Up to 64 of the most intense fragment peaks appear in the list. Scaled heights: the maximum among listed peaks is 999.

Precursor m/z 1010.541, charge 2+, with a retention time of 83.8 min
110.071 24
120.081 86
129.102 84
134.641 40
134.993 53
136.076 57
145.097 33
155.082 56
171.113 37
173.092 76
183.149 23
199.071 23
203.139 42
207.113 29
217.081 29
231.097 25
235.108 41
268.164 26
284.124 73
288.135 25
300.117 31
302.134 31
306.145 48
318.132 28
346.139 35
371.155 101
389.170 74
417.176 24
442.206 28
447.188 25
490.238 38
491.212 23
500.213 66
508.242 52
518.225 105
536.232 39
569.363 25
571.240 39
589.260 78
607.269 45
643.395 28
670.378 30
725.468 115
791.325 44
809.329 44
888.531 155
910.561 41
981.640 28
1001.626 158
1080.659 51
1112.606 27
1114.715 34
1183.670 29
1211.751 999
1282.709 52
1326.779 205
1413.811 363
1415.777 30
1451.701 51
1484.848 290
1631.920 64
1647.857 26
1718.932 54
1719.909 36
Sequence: ATESFASDPILYRPVAVAL (99%)
Mods: none | Formula: C93H146N22O28 | Share of listed intensity explained: 83% | Backbone bonds with an ion: 14 of 18 | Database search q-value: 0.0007
Peak assignments: 1211.75 is y11; 1413.81 is y13; 1484.85 is y14; 1326.78 is y12; 1001.63 is y9; 888.53 is y8; 725.47 is y7; 518.23 is b5-H2O; 371.16 is b4-H2O; 120.08 is Imm-F; 589.26 is b6-H2O; 173.09 is b2; 389.17 is b4; 284.12 is b3-H2O; 1631.92 is y15; 136.08 is Imm-Y; 155.08 is b2-H2O; 1718.93 is y16; 508.24 is a5; 1451.70 is b13; 306.15 is int(SFA); 607.27 is b6; 791.33 is b8-H2O; 809.33 is b8; 203.14 is y2; 235.11 is int(SF); 536.23 is b5; 171.11 is int(VA); 1114.72 is y10; 145.10 is a2; 302.13 is b3; 300.12 is int(SDP); 207.11 is int(SF-CO); 217.08 is int(ES); 643.40 is int(PILYR); 318.13 is int(TES); 268.16 is int(PVA); 1647.86 is b15; 288.14 is int(SFA-H2O); 569.36 is y6; 231.10 is int(TE); 199.07 is int(ES-H2O)

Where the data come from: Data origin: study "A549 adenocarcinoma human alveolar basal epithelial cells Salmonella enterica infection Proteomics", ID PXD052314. The study's record names Escherichia coli and Homo sapiens. Experimental condition: strain: A549; material: cells. Protease: none. Fragment spectra were generated by HCD and measured on Orbitrap Exploris 480.